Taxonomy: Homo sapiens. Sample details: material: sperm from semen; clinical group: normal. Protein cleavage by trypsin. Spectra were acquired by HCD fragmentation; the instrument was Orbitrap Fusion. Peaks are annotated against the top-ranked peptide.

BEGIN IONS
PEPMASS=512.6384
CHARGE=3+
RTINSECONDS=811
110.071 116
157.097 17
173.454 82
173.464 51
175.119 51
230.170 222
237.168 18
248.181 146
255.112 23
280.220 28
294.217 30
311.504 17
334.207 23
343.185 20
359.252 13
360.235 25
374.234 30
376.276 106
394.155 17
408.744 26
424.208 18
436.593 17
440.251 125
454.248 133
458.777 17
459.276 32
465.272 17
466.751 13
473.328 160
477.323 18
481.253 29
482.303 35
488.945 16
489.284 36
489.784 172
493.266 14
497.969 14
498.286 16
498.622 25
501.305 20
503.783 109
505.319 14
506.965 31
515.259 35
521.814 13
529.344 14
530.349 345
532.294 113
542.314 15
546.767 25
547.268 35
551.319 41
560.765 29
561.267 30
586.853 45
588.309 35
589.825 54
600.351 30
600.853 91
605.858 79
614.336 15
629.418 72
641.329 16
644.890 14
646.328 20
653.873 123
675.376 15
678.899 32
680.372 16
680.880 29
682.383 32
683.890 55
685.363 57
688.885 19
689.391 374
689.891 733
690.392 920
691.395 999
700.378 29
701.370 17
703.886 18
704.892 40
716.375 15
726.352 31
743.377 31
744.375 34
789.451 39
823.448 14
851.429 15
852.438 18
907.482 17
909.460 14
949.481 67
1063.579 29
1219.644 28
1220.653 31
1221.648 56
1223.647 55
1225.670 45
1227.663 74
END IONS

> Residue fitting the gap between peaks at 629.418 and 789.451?
It works out to 160.033, which fits cysteine (C) with carbamidomethylation (residue mass 160.031).

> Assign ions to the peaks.
230.170 → whole tag
237.168 → y2^2
294.217 → b1^2
359.252 → y1-NH3
374.234 → b2^2
376.276 → y1
454.248 → b3^2
473.328 → y2
503.783 → b4^2
506.965 → p-NH3^3
530.349 → y3
532.294 → b5^2
629.418 → y4
789.451 → y5
907.482 → b3
949.481 → y6
1063.579 → b5

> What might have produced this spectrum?
[+229.1629]-K[+229.1629]C[+57.0215]C[+57.0215]VGPK[+229.1629]
Conf.: almost certain

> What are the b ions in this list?
b1, b2, b3, b4 and b5.